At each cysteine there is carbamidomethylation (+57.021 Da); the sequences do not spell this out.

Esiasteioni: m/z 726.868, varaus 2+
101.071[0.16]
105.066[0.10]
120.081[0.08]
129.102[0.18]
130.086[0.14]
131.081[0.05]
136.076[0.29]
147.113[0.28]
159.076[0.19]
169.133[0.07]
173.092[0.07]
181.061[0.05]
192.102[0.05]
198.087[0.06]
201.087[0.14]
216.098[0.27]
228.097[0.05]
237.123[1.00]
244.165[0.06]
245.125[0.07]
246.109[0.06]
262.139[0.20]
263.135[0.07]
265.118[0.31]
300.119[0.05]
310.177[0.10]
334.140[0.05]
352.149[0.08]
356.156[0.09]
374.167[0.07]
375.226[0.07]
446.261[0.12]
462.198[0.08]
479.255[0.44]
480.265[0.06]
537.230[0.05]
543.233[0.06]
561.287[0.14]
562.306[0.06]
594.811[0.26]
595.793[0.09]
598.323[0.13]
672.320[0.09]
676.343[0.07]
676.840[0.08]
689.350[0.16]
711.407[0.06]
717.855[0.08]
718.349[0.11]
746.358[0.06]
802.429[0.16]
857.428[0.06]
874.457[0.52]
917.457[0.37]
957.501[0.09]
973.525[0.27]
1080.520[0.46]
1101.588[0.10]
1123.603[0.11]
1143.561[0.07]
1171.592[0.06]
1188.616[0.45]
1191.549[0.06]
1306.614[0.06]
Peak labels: y1 (147.11), y2 (310.18), y7 (874.46), y8 (973.53), y9 (1101.59), y10 (1188.62), y10++ (594.81), y11++ (676.34), b2 (265.12), b3 (352.15), b10 (1143.56), b11 (1306.61), y1-H2O (129.10), y1-NH3 (130.09), y7-NH3 (857.43), y10-NH3 (1171.59), b3-H2O (334.14), b4-H2O (462.20), a2 (237.12), p-H2O++ (717.86), p-NH3++ (718.35), internal SQ-H2O (198.09), internal SQ (216.10), imm Q (101.07), imm F (120.08), imm Y (136.08), y11++ iso1 (676.84)
Assignment: TYSQVGFRGFYK
Est. probability: 99%
Chemical formula: C69H97N17O18; Calculated monoisotopic mass: 1451.7197 Da; Share of listed intensity explained: 55%; Bonds covered: 7 of 11; Protein's organism: Homo sapiens; Measured neutral mass: 1451.721 Da

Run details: Species of origin: Homo sapiens. Sample details: method: Q Exactive, LC-MS/MS. Proteolysis: trypsin. Fragmentation mode: HCD.